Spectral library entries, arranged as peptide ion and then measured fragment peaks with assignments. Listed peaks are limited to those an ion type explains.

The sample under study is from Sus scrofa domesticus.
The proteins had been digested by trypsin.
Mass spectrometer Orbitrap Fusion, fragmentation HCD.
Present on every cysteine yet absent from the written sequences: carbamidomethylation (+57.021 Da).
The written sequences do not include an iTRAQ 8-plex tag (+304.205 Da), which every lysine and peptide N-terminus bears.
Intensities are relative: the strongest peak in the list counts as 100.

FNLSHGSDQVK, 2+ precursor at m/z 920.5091
- 110.071 | 17 "H immonium"
- 424.282 | 25 "a1"
- 451.315 | 83 "y1"
- 452.275 | 64 "b1"
- 538.318 | 15 "a2"
- 550.383 | 16 "y2"
- 566.319 | 100 "b2"
- 581.790 | 29 "b8(2+)"
- 645.821 | 30 "b9(2+)"
- 651.408 | 32 "a3"
- 661.417 | 18 "y3-NH3"
- 678.441 | 29 "y3"
- 679.403 | 64 "b3"
- 748.425 | 25 "b4-H2O"
- 766.436 | 42 "b4"
- 875.499 | 22 "a5"
- 885.486 | 15 "b5-H2O"
- 903.497 | 27 "b5"
- 911.995 | 17 "precursor-NH3(2+)"
- 937.521 | 40 "y6"
- 960.512 | 16 "b6"
- 1074.579 | 24 "y7"
- 1161.606 | 28 "y8"
- 1162.582 | 56 "b8"
- 1290.638 | 22 "b9"
- 1388.742 | 18 "y10"
- 1389.713 | 23 "b10"
Match confidence: secure

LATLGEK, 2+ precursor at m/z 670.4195
- 390.297 | 20 "a1"
- 418.292 | 100 "b1"
- 451.313 | 40 "y1"
- 461.337 | 7 "a2"
- 489.329 | 45 "b2"
- 562.380 | 5 "a3"
- 572.367 | 25 "b3-H2O"
- 580.356 | 9 "y2"
- 590.377 | 30 "b3"
- 637.378 | 39 "y3"
- 661.415 | 4 "precursor-H2O(2+)"
- 675.467 | 5 "a4"
- 685.456 | 9 "b4-H2O"
- 703.464 | 13 "b4"
- 750.462 | 17 "y4"
- 760.481 | 12 "b5"
- 851.509 | 21 "y5"
- 861.528 | 5 "a6"
- 889.526 | 17 "b6"
- 904.537 | 3 "y6-H2O"
- 922.546 | 34 "y6"
Match confidence: secure

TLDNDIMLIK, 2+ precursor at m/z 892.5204
- 245.133 | 5 "internal-IM"
- 345.103 | 6 "internal-DND"
- 406.255 | 33 "b1"
- 451.313 | 75 "y1"
- 458.188 | 7 "internal-LDND"
- 491.346 | 7 "a2"
- 501.330 | 7 "b2-H2O"
- 519.340 | 17 "b2"
- 564.398 | 22 "y2"
- 634.367 | 44 "b3"
- 677.482 | 14 "y3"
- 748.412 | 14 "b4"
- 808.521 | 14 "y4"
- 845.424 | 11 "b5-H2O"
- 863.437 | 100 "b5"
- 884.018 | 5 "precursor-NH3(2+)"
- 921.609 | 7 "y5"
- 948.526 | 5 "a6"
- 958.505 | 6 "b6-H2O"
- 976.521 | 51 "b6"
- 1079.570 | 6 "a7"
- 1089.546 | 7 "b7-H2O"
- 1107.561 | 52 "b7"
- 1150.665 | 7 "y7"
- 1192.644 | 5 "a8"
- 1220.646 | 33 "b8"
- 1333.724 | 12 "b9"
Match confidence: secure

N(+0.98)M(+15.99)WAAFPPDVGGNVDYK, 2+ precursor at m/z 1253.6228
- 136.076 | 15 "Y immonium"
- 310.139 | 13 "internal-PPD"
- 420.235 | 100 "b1"
- 451.314 | 68 "y1"
- 503.271 | 13 "b2-CH4SO"
- 567.272 | 9 "b2"
- 614.375 | 43 "y2"
- 689.354 | 10 "b3-CH4SO"
- 729.397 | 11 "y3"
- 753.364 | 12 "b3"
- 760.393 | 16 "b4-CH4SO"
- 824.386 | 18 "b4"
- 831.425 | 34 "b5-CH4SO"
- 895.430 | 23 "b5"
- 978.494 | 22 "b6-CH4SO"
- 1014.496 | 11 "a6"
- 1042.490 | 31 "b6"
- 1464.771 | 21 "y11"
Match confidence: secure

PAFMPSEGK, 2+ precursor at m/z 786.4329
- 445.302 | 13 "a2"
- 451.313 | 40 "y1"
- 473.297 | 39 "b2"
- 508.335 | 68 "y2"
- 592.371 | 26 "a3"
- 619.367 | 18 "y3-H2O"
- 620.366 | 61 "b3"
- 637.378 | 18 "y3"
- 706.394 | 9 "y4-H2O"
- 723.414 | 13 "a4"
- 751.410 | 41 "b4"
- 803.455 | 16 "y5-H2O"
- 821.464 | 100 "y5"
- 952.505 | 21 "y6"
- 1099.568 | 19 "y7"
Match confidence: secure

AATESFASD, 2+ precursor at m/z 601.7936
- 134.045 | 34 "y1"
- 203.066 | 23 "y2-H2O"
- 221.077 | 73 "y2"
- 274.103 | 16 "y3-H2O"
- 305.208 | 66 "intact tag"
- 376.244 | 94 "b1"
- 447.282 | 61 "b2"
- 530.322 | 26 "b3-H2O"
- 548.331 | 33 "b3"
- 649.381 | 15 "a4"
- 677.372 | 55 "b4"
- 746.394 | 100 "b5-H2O"
- 764.405 | 79 "b5"
- 883.475 | 19 "a6"
- 893.466 | 20 "b6-H2O"
- 911.472 | 20 "b6"
Match confidence: secure